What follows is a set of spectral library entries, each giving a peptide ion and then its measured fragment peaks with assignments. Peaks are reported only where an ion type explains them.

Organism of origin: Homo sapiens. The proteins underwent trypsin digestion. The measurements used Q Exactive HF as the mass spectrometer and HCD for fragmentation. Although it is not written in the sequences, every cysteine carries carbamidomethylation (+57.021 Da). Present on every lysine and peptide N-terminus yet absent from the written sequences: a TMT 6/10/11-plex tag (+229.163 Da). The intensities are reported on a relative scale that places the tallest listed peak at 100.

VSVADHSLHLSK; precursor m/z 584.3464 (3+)
    110.072 | 100 (H immonium)
    159.113 | 1 (int SV-CO)
    187.108 | 1 (int SV)
    197.103 | 1 (int HS-CO)
    207.088 | 4 (int HS-H2O)
    223.155 | 13 (y2-H2O++)
    225.098 | 7 (int HS)
    230.170 | 31 (tag ion)
    251.150 | 13 (int LH)
    253.093 | 2 (int DH)
    301.244 | 6 (a1+)
    320.172 | 4 (int HSL-H2O)
    324.131 | 1 (int ADH)
    329.238 | 9 (b1+)
    338.182 | 6 (int HSL)
    340.125 | 1 (int DHS)
    348.224 | 2 (y4-H2O++)
    357.229 | 6 (y4++)
    364.234 | 1 (int LHL)
    376.276 | 14 (y1+)
    398.260 | 1 (b2-H2O+)
    410.730 | 4 (b6-H2O++)
    416.271 | 11 (b2+)
    419.735 | 18 (b6++)
    445.297 | 2 (y2-H2O+)
    454.245 | 27 (b7-H2O++)
    463.251 | 17 (b7++)
    463.308 | 58 (y2+)
    475.241 | 1 (int HSLH)
    487.344 | 4 (a3+)
    497.329 | 2 (b3-H2O+)
    510.787 | 3 (b8-H2O++)
    515.339 | 12 (b3+)
    516.811 | 2 (y7-H2O++)
    519.793 | 1 (b8++)
    525.818 | 1 (y7++)
    558.381 | 3 (y3-H2O+)
    574.324 | 2 (y8-H2O++)
    576.392 | 42 (y3+)
    586.376 | 10 (b4+)
    588.323 | 1 (b9++)
    701.403 | 79 (b5+)
    713.451 | 17 (y4+)
    810.467 | 3 (a6+)
    826.535 | 4 (y5+)
    838.462 | 7 (b6+)
    897.499 | 3 (a7+)
    907.485 | 4 (b7-H2O+)
    913.568 | 3 (y6+)
    925.494 | 8 (b7+)
    1010.582 | 2 (a8+)
    1020.567 | 2 (b8-H2O+)
    1038.578 | 3 (b8+)
ID confidence: 99%

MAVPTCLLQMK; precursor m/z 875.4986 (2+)
    133.043 | 4 (C(cam) immonium)
    169.134 | 2 (int VP-CO)
    171.113 | 3 (int AV)
    181.097 | 2 (int PT-H2O)
    197.129 | 2 (int VP)
    199.108 | 3 (int PT)
    230.170 | 90 (tag ion)
    242.150 | 2 (int LQ)
    246.127 | 3 (int CL-CO)
    274.122 | 5 (int CL)
    333.216 | 19 (a1+)
    341.128 | 8 (int PTC-H2O)
    359.139 | 11 (int PTC)
    361.211 | 46 (b1+)
    376.276 | 27 (y1+)
    387.206 | 3 (int CLL)
    404.253 | 20 (a2+)
    432.248 | 100 (b2+)
    472.223 | 10 (int PTCL)
    503.321 | 21 (a3+)
    507.317 | 20 (y2+)
    531.317 | 48 (b3+)
    585.307 | 4 (int PTCLL)
    617.365 | 2 (y3-H2O+)
    618.349 | 4 (y3-NH3+)
    635.375 | 16 (y3+)
    713.366 | 3 (int PTCLLQ)
    729.418 | 2 (b5+)
    748.459 | 13 (y4+)
    861.453 | 4 (a6+)
    861.542 | 6 (y5+)
    889.449 | 6 (b6+)
    1002.533 | 5 (b7+)
    1021.574 | 4 (y6+)
    1115.617 | 4 (b8+)
    1122.622 | 2 (y7+)
    1202.653 | 2 (y8-NH3+)
    1219.676 | 19 (y8+)
    1243.676 | 2 (b9+)
    1318.744 | 2 (y9+)
    1389.778 | 3 (y10+)
ID confidence: 99%